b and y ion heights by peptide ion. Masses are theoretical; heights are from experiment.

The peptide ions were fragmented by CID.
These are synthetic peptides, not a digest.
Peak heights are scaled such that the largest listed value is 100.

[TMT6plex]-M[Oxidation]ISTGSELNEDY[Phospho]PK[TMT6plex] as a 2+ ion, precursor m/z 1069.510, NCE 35
1762.7444 <7%> = b13
1761.8146 <8%> = y13
1665.6917 <20%> = b12
1648.7305 <19%> = y12
1561.6985 <9%> = y11
1460.6508 <16%> = y10
1422.6620 <90%> = b11
1403.6293 <10%> = y9
1316.5973 <2%> = y8
1307.6350 <16%> = b10
1187.5547 <25%> = y7
1178.5924 <11%> = b9
1074.4706 <6%> = y6
960.4277 <5%> = y5
951.4655 <25%> = b7
831.3851 <23%> = y4
822.4229 <7%> = b6
735.3909 <6%> = b5
730.8290 <2%> = y10++
716.3582 <100%> = y3
678.3694 <7%> = b4
577.3217 <7%> = b3
490.2897 <11%> = b2
473.3285 <57%> = y2
377.2056 <10%> = b1
376.2757 <37%> = y1

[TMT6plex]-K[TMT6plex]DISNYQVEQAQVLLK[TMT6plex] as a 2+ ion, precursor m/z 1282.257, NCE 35
1977.0854 <31%> = y15
1962.0697 <52%> = b13
1863.0012 <97%> = b12
1862.0585 <93%> = y14
1748.9744 <52%> = y13
1734.9426 <45%> = b11
1663.9055 <45%> = b10
1661.9424 <21%> = y12
1547.8994 <21%> = y11
1535.8469 <69%> = b9
1406.8044 <90%> = b8
1384.8362 <17%> = y10
1307.7360 <62%> = b7
1256.7776 <41%> = y9
1179.6774 <41%> = b6
1157.7091 <90%> = y8
1094.6226 <34%> = b15++
1038.0804 <55%> = b14++
1028.6665 <66%> = y7
1016.6141 <48%> = b5
989.0463 <21%> = y15++
981.5385 <62%> = b13++
932.0043 <83%> = b12++
902.5712 <17%> = b4
900.6080 <45%> = y6
874.9908 <7%> = y13++
867.9750 <48%> = b11++
832.4564 <34%> = b10++
831.4749 <7%> = y12++
829.5709 <17%> = y5
815.5391 <31%> = b3
774.4534 <10%> = y11++
768.4271 <10%> = b9++
703.9058 <24%> = b8++
702.4550 <100%> = b2
701.5123 <45%> = y4
692.9217 <3%> = y10++
628.8924 <7%> = y9++
602.4438 <41%> = y3
587.4281 <38%> = b1
489.3598 <45%> = y2
376.2757 <41%> = y1

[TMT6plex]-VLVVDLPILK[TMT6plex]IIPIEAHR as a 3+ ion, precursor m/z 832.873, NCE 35
1629.0413 <1%> = y12
1418.9045 <3%> = y10
1305.8204 <2%> = y9
1161.7501 <8%> = b17++
1093.2206 <1%> = b16++
1084.6902 <15%> = y17++
1078.7074 <3%> = b8
1057.7020 <9%> = b15++
1028.1482 <9%> = y16++
978.6140 <4%> = y15++
948.5625 <8%> = y8
929.0798 <5%> = y14++
888.1124 <25%> = b12++
871.5663 <26%> = y13++
868.5705 <10%> = b6
835.4785 <1%> = y7
815.0243 <100%> = y12++
775.0283 <34%> = b10++
766.4979 <4%> = y11++
755.4865 <33%> = b5
722.3944 <22%> = y6
709.9559 <10%> = y10++
653.4139 <8%> = y9++
640.4595 <5%> = b4
625.3416 <2%> = y5
541.3911 <9%> = b3
512.2576 <2%> = y4
442.3227 <7%> = b2
383.2150 <3%> = y3
329.2386 <7%> = b1
313.1745 <1%> = y5++

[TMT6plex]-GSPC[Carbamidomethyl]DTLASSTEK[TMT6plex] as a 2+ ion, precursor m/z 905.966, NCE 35
1524.7413 <4%> = y12
1437.7092 <27%> = y11
1435.6572 <20%> = b12
1340.6565 <3%> = y10
1306.6146 <1%> = b11
1205.5670 <4%> = b10
1180.6259 <8%> = y9
1118.5349 <7%> = b9
1065.5989 <80%> = y8
1031.5029 <18%> = b8
964.5513 <8%> = y7
960.4658 <11%> = b7
851.4672 <28%> = y6
847.3817 <8%> = b6
780.4301 <27%> = y5
762.8743 <5%> = y12++
746.3340 <100%> = b5
719.3583 <4%> = y11++
693.3980 <12%> = y4
631.3071 <5%> = b4
606.3660 <9%> = y3
505.3183 <5%> = y2
471.2765 <3%> = b3
376.2757 <22%> = y1
374.2237 <15%> = b2
287.1917 <3%> = b1

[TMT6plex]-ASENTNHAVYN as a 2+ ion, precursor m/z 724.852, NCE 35
1054.5115 <2%> = b8
983.4744 <4%> = b7
846.4155 <10%> = b6
732.3726 <1%> = b5
717.3315 <23%> = y6
658.8253 <41%> = b10++
631.3249 <1%> = b4
603.2885 <2%> = y5
577.2936 <100%> = b9++
527.7594 <69%> = b8++
517.2819 <3%> = b3
492.2408 <31%> = b7++

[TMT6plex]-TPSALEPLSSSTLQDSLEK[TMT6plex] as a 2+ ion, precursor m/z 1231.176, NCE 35
1957.0327 <4%> = b17
1947.0483 <2%> = y16
1876.0112 <10%> = y15
1843.9486 <3%> = b16
1762.9272 <21%> = y14
1756.9166 <26%> = b15
1641.8896 <6%> = b14
1633.8846 <100%> = y13
1536.8318 <3%> = y12
1513.8311 <11%> = b13
1423.7478 <22%> = y11
1400.7471 <6%> = b12
1336.7157 <16%> = y10
1299.6993 <2%> = b11
1249.6837 <12%> = y9
1212.6674 <33%> = b10
1162.6517 <12%> = y8
1125.6353 <7%> = b9
1066.0702 <15%> = y18++
1061.6040 <22%> = y7
1038.6033 <8%> = b8
1017.5438 <1%> = y17++
974.0278 <3%> = y16++
948.5200 <13%> = y6
938.5093 <2%> = y15++
925.5192 <2%> = b7
881.9672 <4%> = y14++
828.4664 <85%> = b6
820.4614 <17%> = y5
768.9196 <1%> = y12++
705.4344 <53%> = y4
699.4238 <29%> = b5
618.4024 <4%> = y3
586.3398 <25%> = b4
515.3027 <5%> = b3
505.3183 <8%> = y2
376.2757 <18%> = y1

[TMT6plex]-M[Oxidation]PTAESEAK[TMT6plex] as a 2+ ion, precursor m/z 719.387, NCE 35
1062.4974 <48%> = b8
1061.5676 <100%> = y8
991.4604 <11%> = b7
964.5148 <4%> = y7
863.4672 <7%> = y6
862.4178 <3%> = b6
792.4301 <8%> = y5
775.3857 <9%> = b5
663.3875 <26%> = y4
646.3431 <9%> = b4
576.3555 <7%> = y3
575.3060 <4%> = b3
531.2875 <3%> = y8++
474.2584 <2%> = b2
447.3128 <32%> = y2
432.2372 <1%> = y6++
377.2056 <42%> = b1
376.2757 <12%> = y1
332.1974 <2%> = y4++

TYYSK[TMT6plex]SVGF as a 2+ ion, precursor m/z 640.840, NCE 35
1115.5934 <1%> = b8
1058.5720 <21%> = b7
1016.5614 <16%> = y7
959.5035 <23%> = b6
872.4716 <39%> = b5
853.4981 <26%> = y6
766.4661 <8%> = y5
590.3160 <44%> = y8++
558.3004 <59%> = b8++
529.7896 <56%> = b7++
508.7843 <100%> = y7++
480.2554 <11%> = b6++
436.7394 <12%> = b5++
428.1816 <30%> = b3
427.2527 <64%> = y6++
409.2082 <13%> = y4
383.7367 <4%> = y5++
322.1761 <8%> = y3
265.1183 <16%> = b2
223.1077 <13%> = y2